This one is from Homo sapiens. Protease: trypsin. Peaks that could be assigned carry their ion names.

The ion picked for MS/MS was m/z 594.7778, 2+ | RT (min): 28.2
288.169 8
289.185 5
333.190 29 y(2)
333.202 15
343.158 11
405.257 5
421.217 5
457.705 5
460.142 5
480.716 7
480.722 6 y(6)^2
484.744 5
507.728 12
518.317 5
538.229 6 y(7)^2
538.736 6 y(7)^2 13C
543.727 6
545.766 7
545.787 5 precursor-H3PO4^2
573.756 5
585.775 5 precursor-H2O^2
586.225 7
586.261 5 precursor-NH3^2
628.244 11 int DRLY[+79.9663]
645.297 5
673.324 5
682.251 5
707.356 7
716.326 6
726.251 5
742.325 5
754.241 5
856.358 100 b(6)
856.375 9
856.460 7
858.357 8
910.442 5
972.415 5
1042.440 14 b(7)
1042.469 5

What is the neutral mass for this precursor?
That works out to 1187.541 Da: (m/z − 1.00728) × 2.

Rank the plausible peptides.
IDRLY[+79.9663]DWK
Posterior probability: 0.98
Alternatives: -

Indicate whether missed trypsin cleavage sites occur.
1: after R3.

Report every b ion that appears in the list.
b6 and b7.